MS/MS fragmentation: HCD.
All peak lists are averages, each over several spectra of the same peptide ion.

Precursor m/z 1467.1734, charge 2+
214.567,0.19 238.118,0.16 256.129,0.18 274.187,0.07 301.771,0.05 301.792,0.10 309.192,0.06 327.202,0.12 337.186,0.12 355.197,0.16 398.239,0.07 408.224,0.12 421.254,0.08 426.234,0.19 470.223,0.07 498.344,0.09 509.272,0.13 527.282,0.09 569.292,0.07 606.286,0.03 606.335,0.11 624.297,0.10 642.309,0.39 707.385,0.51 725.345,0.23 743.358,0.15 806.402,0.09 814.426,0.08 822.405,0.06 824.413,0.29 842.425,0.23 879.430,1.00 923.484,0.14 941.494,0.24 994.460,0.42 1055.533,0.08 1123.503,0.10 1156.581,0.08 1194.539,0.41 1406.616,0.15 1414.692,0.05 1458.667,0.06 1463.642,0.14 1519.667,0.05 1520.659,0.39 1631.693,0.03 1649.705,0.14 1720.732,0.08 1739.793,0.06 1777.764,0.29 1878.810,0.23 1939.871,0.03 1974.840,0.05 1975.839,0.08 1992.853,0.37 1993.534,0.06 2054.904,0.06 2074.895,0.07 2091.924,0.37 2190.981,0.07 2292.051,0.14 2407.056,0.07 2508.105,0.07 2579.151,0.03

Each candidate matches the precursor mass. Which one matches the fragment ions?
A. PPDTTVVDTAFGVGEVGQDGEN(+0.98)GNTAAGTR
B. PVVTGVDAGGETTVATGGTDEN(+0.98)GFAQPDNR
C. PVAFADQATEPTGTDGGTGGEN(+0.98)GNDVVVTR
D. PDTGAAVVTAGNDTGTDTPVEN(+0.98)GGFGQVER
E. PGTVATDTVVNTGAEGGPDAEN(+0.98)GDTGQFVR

E, i.e. PGTVATDTVVNTGAEGGPDAEN(+0.98)GDTGQFVR. Matching b and y ions: 0 for A, 0 for B, 1 for C, 0 for D and 36 for E.

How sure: 98%
Fragment annotation:
238.12 → b3-H2O
256.13 → b3
274.19 → y2
327.20 → a4
337.19 → b4-H2O
355.20 → b4
398.24 → a5
408.22 → b5-H2O
421.25 → y3
426.23 → b5
509.27 → b6-H2O
527.28 → b6
606.34 → y5
624.30 → b7-H2O
642.31 → b7
707.39 → y6
725.35 → b8-H2O
743.36 → b8
814.43 → a9
822.41 → y7
824.41 → b9-H2O
842.43 → b9
879.43 → y8
923.48 → b10-H2O
941.49 → b10
994.46 → y9
1055.53 → b11
1123.50 → y10
1156.58 → b12
1194.54 → y11
1406.62 → y13
1458.67 → parent-NH3 2+
1463.64 → y14
1520.66 → y15
1631.69 → y16-H2O
1649.71 → y16
1720.73 → y17
1739.79 → b19
1777.76 → y18
1878.81 → y19
1939.87 → b21
1974.84 → y20-H2O
1975.84 → y20-NH3
1992.85 → y20
2054.90 → b22
2074.90 → y21-NH3
2091.92 → y21
2190.98 → y22
2292.05 → y23
2407.06 → y24
2508.11 → y25
2579.15 → y26